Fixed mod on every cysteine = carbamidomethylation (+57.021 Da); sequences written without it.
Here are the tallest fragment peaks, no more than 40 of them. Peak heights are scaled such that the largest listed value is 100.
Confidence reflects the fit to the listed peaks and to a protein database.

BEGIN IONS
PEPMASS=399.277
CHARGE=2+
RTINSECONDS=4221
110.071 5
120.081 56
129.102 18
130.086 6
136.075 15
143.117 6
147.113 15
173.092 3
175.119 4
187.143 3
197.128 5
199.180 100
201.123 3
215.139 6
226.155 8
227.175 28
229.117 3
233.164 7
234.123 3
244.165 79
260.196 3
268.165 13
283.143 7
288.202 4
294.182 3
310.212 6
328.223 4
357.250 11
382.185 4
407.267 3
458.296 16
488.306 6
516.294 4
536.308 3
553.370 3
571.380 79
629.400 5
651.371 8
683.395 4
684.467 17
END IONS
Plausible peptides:
* LIITLPK	50%
* LLLTIPK	50%
Leucine and isoleucine cannot be told apart here.
Precursor neutral mass: 796.539 Da
Peak annotations (first sequence): 129.102 [y1-18], 130.086 [y1-17], 147.113 [y1], 187.143 [int(IT-28)], 197.128 [int(IT-18)], 199.180 [a2], 215.139 [int(IT)], 226.155 [y2-18], 227.175 [b2], 244.165 [y2], 310.212 [int(IIT-18)], 328.223 [int(IIT)], 357.250 [y3], 458.296 [y4], 553.370 [y5-18], 571.380 [y5], 684.467 [y6]

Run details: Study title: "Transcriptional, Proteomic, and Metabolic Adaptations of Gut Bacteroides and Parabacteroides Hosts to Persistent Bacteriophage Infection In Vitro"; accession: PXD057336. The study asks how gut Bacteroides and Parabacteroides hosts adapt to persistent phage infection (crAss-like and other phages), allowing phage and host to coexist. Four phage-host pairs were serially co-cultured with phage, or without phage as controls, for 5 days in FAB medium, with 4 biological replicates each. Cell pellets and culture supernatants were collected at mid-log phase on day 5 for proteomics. Digestion was done with trypsin. Note that the data were acquired on Orbitrap Exploris 480 with HCD fragmentation.